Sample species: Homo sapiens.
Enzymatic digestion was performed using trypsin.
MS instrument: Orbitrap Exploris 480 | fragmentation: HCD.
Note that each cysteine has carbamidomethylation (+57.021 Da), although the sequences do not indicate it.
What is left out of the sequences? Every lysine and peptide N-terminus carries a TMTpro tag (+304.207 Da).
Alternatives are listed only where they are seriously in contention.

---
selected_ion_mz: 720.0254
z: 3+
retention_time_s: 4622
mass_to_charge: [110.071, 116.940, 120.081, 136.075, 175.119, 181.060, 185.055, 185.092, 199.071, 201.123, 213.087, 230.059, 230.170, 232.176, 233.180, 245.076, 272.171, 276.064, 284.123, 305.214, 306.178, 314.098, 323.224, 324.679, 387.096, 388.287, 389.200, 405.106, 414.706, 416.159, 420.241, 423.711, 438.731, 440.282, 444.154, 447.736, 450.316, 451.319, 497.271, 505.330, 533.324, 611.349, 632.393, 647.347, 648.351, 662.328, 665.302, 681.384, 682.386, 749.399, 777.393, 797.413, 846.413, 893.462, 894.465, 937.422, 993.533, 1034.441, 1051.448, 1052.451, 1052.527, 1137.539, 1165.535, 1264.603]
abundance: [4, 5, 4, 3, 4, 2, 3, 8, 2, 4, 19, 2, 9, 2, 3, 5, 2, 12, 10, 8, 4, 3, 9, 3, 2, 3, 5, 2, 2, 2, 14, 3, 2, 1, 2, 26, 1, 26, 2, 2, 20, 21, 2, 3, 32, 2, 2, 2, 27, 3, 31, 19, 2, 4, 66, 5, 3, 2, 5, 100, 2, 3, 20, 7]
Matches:
1. DIDECDIVPDACK - 99%
Chemical formula: C78[13C]14H150N18[15N]4O32S2 | Monoisotopic mass: 2157.0579 Da | Bond coverage: 12 of 12 | Protein match: EGF-containing fibulin-like extracellular matrix protein 1 (EFEMP1, Q12805) | Protein positions: 44-56 | Species: Homo sapiens | Neutral mass: 2157.054 Da | Order taken from the database: none
Peak assignments: 185.09: internal PD-CO | 213.09: internal PD | 245.08: internal DE | 276.06: internal CD | 284.12: internal PDA | 305.21: intact tag | 306.18: y2 2+ | 387.10: internal DEC-H2O | 405.11: internal DEC | 420.24: b1 | 438.73: y5-H2O 2+ | 444.15: internal PDAC | 447.74: y5 2+ | 451.32: y1 | 497.27: y6 2+ | 505.33: a2 | 533.32: b2 | 611.35: y2 | 648.35: b3 | 682.39: y3 | 749.40: a4 | 777.39: b4 | 797.41: y4 | 894.47: y5 | 937.42: b5 | 993.53: y6 | 1034.44: b6-H2O | 1052.45: b6 | 1137.54: a7 | 1165.54: b7 | 1264.60: b8